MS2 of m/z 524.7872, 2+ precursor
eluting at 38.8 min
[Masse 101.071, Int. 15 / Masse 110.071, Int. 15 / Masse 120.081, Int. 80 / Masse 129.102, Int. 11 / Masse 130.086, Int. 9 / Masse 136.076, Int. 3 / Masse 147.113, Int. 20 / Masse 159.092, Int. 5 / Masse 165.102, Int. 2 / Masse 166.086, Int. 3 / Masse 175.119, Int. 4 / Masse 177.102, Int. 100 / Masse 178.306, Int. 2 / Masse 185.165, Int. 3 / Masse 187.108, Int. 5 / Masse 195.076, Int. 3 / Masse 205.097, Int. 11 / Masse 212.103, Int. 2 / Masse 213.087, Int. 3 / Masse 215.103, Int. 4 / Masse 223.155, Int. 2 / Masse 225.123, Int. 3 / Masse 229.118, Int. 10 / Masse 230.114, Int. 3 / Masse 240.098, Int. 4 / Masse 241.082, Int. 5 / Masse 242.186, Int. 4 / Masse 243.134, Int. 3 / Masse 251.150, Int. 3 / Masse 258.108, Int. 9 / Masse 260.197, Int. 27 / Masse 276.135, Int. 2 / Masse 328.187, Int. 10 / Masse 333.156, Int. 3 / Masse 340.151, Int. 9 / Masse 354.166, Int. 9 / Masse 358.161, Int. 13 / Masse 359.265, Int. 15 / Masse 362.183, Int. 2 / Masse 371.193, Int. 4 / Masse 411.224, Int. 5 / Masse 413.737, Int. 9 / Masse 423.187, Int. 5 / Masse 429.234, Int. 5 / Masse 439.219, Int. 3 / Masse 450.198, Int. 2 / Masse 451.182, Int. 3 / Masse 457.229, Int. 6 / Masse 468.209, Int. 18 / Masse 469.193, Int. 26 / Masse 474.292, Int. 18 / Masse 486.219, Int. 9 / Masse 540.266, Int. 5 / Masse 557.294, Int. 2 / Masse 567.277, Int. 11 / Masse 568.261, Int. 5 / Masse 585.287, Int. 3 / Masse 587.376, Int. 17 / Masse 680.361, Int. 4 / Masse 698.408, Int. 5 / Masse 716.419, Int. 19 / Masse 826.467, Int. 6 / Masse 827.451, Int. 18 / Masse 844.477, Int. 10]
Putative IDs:
- GFQELDVLK [high]
Mods: none
Elemental formula: C48H77N11O15
Calculated mass: 1047.5601 Da
Share of listed intensity explained: 75%
Bond coverage: 7 of 8
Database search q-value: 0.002
Protein match: Glutathione peroxidase (O3P69_016310, A0AAW0TFT8)
Protein positions: 90-98
Cleavage: one end was not made by the enzyme
Order taken from the database: G1-F2
Assignments: 101.071 [Q immonium], 120.081 [F immonium], 129.102 [y1-H2O+], 130.086 [y1-NH3+], 147.113 [y1+], 177.102 [a2+], 187.108 [internal DV-CO], 205.097 [b2+], 215.103 [internal DV], 225.123 [internal EL-H2O], 229.118 [internal LD], 230.114 [internal QE-CO], 240.098 [internal QE-H2O], 242.186 [y2-H2O+], 243.134 [internal EL], 258.108 [internal QE], 260.197 [y2+], 276.135 [internal FQ], 328.187 [internal LDV], 333.156 [b3+], 340.151 [internal ELD-H2O], 358.161 [internal ELD], 359.265 [y3+], 371.193 [internal QEL], 413.737 [y7-H2O++], 457.229 [internal ELDV], 474.292 [y4+], 486.219 [internal QELD], 587.376 [y5+], 698.408 [y6-H2O+], 716.419 [y6+], 826.467 [y7-H2O+], 827.451 [y7-NH3+], 844.477 [y7+]

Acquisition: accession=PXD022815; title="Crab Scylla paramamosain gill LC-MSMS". Species of origin: Scylla paramamosain. Digest: trypsin. The fragmentation method was HCD, and the measurements were made on Orbitrap Fusion Lumos.